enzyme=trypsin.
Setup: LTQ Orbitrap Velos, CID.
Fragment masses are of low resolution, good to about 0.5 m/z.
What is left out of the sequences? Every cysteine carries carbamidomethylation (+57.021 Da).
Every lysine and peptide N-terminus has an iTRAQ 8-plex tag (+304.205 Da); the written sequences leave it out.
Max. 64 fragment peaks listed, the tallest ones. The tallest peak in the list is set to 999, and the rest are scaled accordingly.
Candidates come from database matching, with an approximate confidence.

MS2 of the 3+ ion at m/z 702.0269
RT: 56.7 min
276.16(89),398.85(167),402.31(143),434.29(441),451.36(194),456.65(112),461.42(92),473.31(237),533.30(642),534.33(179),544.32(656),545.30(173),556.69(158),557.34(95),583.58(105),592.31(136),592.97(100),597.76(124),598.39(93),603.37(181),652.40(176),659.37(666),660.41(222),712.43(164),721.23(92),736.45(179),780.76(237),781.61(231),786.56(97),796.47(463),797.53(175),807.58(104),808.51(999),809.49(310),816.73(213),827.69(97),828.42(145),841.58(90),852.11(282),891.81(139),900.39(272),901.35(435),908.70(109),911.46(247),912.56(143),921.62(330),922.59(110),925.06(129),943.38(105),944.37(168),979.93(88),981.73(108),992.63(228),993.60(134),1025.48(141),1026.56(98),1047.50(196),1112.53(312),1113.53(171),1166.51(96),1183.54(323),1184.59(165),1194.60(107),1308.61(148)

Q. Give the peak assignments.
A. {"y7++": 398.85, "y3": 402.31, "b1": 434.29, "y4": 473.31, "b2": 533.30, "b2 13C": 534.33, "y5": 544.32, "y5 13C": 545.30, "y10++": 556.69, "y11++": 592.31, "a3": 652.40, "y6": 659.37, "y6 13C": 660.41, "b11++": 780.76, "y14++": 786.56, "y7": 796.47, "y7 13C": 797.53, "b12-H2O++": 807.58, "b4": 808.51, "b4 13C": 809.49, "b12++": 816.73, "b13++": 852.11, "b14++": 908.70, "y8": 911.46, "y8 13C": 912.56, "b5": 921.62, "b5 13C": 922.59, "b6": 992.63, "b6 13C": 993.60, "y9": 1025.48, "y9 13C": 1026.56, "y10": 1112.53, "y10 13C": 1113.53, "y11-NH3": 1166.51, "y11": 1183.54, "y11 13C": 1184.59, "b9": 1308.61}

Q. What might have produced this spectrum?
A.
#1 EVFQIASNDHDAAINR 99%

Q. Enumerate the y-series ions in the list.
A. y3, y4, y5, y6, y7, y8, y9, y10, y11 and y14.

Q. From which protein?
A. Adaptor protein, phosphotyrosine interacting with PH domain and leucine zipper 1 (Appl1, A0ABK0M7T7, Rattus norvegicus), residues 131 to 146.